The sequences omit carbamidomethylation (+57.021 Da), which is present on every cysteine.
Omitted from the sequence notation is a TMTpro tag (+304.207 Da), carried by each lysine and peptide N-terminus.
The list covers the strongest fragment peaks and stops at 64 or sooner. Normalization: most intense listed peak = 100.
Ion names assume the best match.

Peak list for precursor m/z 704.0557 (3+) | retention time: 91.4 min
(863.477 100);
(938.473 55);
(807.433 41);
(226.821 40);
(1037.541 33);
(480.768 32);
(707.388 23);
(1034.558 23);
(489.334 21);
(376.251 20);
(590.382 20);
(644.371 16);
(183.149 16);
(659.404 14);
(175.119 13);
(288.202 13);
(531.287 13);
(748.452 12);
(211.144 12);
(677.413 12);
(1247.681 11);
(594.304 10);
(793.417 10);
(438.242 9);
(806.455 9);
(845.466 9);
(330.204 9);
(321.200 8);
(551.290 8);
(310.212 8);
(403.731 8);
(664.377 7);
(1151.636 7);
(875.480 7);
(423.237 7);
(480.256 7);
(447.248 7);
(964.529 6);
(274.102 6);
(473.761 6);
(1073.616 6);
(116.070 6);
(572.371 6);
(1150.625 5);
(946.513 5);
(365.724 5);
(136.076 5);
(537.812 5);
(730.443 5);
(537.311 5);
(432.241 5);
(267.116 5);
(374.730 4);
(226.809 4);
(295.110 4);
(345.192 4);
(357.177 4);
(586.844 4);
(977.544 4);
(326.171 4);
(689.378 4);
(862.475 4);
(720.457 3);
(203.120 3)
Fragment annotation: 136.076: imm Y; 175.119: y1; 183.149: internal PL-CO; 211.144: internal PL; 267.116: internal MY-CO; 274.102: internal SAD; 288.202: y2; 295.110: internal MY; 310.212: internal PLV; 326.171: internal DPL; 357.177: internal LNE; 376.251: b1; 489.334: b2; 531.287: y4; 572.371: b3-H2O; 590.382: b3; 644.371: y5; 659.404: b4-H2O; 677.413: b4; 720.457: a5; 730.443: b5-H2O; 748.452: b5; 807.433: y6; 845.466: b6-H2O; 863.477: b6; 938.473: y7; 1037.541: y8; 1073.616: b8; 1150.625: y9; 1151.636: y9 iso1; 1247.681: y10
Leading candidate: ALTSADPLVMYLNEIR
Est. probability: 0.99
Alternatives: none
Elemental formula: C88[13C]7H157N21[15N]2O28S
Backbone bonds with an ion: 14 of 15
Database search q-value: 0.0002
Species: Bdellovibrio bacteriovorus
Neutral mass: 2109.145 Da

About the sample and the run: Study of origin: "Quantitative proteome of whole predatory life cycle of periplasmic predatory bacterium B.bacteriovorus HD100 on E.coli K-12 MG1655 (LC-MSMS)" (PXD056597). Organism(s): Bdellovibrio bacteriovorus HD100. Sample details: strain: HD100 and K-12 MG1655; material: cell pellet; genotype: wild type; medium: Ca/HEPES buffer. Proteins were subjected to digestion with trypsin. Data acquired on Orbitrap Fusion Lumos.